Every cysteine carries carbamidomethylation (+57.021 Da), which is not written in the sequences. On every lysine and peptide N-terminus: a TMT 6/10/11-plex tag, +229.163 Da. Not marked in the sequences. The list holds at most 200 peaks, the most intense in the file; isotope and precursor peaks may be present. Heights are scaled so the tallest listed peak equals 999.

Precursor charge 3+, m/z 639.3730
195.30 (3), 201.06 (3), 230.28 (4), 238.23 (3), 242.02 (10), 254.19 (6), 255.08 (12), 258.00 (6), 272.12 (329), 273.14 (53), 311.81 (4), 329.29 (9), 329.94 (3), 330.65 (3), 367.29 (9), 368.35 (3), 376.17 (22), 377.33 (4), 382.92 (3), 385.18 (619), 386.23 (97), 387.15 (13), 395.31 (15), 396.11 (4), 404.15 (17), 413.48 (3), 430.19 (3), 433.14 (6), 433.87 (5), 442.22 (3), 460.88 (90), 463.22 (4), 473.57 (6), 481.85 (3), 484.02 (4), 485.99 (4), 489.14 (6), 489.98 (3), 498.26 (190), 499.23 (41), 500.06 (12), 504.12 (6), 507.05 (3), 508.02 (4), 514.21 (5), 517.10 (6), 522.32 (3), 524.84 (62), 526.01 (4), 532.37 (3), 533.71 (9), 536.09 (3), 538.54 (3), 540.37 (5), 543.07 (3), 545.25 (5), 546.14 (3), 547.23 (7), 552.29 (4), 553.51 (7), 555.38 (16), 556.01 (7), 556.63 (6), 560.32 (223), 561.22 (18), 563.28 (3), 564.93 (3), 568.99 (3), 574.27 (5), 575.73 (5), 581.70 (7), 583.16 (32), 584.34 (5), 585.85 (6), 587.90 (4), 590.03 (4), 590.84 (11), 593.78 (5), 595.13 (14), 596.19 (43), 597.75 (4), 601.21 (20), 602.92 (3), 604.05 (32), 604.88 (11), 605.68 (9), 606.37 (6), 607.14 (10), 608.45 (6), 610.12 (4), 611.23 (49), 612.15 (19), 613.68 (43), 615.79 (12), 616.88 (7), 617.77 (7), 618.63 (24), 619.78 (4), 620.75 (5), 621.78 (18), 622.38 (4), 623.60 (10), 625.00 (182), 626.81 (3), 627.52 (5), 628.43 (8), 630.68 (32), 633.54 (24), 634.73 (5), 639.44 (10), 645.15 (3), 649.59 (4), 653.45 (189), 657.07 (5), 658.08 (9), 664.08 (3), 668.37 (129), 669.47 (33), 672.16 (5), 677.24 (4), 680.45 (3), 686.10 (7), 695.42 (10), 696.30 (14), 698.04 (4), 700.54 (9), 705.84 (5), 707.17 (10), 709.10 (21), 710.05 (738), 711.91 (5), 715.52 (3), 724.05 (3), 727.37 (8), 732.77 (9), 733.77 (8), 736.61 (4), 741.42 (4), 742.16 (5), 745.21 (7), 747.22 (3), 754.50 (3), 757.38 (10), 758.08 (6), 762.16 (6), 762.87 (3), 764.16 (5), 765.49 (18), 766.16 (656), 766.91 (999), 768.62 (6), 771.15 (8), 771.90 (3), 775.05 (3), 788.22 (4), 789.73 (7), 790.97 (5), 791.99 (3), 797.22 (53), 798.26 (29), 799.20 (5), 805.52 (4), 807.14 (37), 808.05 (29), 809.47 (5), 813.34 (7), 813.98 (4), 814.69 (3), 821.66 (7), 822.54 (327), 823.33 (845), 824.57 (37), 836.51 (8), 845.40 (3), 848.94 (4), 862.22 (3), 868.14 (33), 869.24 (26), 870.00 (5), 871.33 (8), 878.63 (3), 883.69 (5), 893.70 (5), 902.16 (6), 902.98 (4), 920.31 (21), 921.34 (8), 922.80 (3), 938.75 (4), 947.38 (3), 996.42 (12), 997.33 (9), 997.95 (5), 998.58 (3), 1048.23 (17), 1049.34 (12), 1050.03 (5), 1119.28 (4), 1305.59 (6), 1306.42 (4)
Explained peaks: y2 272.12, y3 385.18, y4 498.26, y5 611.23, y6 668.37, y7 797.22, b5 807.14, b6 920.31, b6^2 460.88, b7^2 524.84, b8^2 560.32, b9^2 625.00, b10^2 653.45, b11^2 710.05, b12^2 766.91, b13^2 823.33, precursor-H2O^3 633.54, y3+i 386.23, y4+i 499.23, y5+i 612.15, y6+i 669.47, y7+i 798.26, b6+i 921.34
Best candidate: DVYSILQAEGILLPR (0.99)
Elemental formula: C85[13C]4H147N20[15N]O25
Calculated mass: 1915.0982 Da
Error: -0.5 ppm
Taxon: Mus musculus
Observed mass: 1915.097 Da
Residues the ladder does not order: D1-I5, P14-R15

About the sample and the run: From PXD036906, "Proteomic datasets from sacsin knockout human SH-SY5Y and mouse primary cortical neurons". The sample was sourced from Mus musculus. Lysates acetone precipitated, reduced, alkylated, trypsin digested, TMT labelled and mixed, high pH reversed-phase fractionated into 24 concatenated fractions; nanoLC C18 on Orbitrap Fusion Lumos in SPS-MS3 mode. Digestion of the proteins employed trypsin. Fragmentation was done with CID. Low-resolution MS/MS; allow 0.5 m/z on fragment masses.